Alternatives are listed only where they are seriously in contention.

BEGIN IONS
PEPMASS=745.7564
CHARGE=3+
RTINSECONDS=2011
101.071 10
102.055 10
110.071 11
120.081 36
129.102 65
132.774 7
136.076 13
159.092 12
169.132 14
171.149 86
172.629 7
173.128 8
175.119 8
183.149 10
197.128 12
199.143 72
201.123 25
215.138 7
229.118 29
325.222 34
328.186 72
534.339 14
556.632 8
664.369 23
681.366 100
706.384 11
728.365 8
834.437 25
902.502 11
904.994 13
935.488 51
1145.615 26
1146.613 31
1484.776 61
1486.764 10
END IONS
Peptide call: VVEVPVKPNQPLTQGDVLFR
Estimated probability: 0.99
Modifications: none; Chemical formula: C102H167N27O29; Calculated mass: 2234.2423 Da; Precursor mass error: +2.3 ppm; Intensity explained: 71%; Bonds covered: 10 of 19; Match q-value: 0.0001; Protein's organism: Vibrio cholerae; Measured neutral mass: 2234.247 Da; Residues the ladder does not order: P5-K7, P8-Q10, P11-L12, G15-D16, V17-F19
Peak annotations:
Imm-Q: 101.071
Imm-E: 102.055
Imm-F: 120.081
internal-VP-CO: 169.132
a2: 171.149
y1: 175.119
internal-VP: 197.128
b2: 199.143
internal-VE-CO: 201.123
internal-LT: 215.138
internal-VE: 229.118
internal-PVK: 325.222
b3: 328.186
y4: 534.339
internal-PVKPNQ: 664.369
y6: 706.384
y7: 834.437
y16^2: 904.994
y8: 935.488
y10: 1145.615
y10 isotope: 1146.613
y13: 1484.776

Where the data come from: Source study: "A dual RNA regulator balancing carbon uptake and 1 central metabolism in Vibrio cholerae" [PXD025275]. The sample derives from Vibrio cholerae O1 biovar El Tor str. N16961. Co-immunoprecipitation proteomics to identify proteins binding the small protein VcdP in Vibrio cholerae. Wild-type cells carrying an empty vector control or a SPA-tagged VcdP over-expression plasmid were pulled down with anti-FLAG antibody, in three replicates each. Protein cleavage by trypsin. MS2 spectra: HCD, acquired on Q Exactive Plus.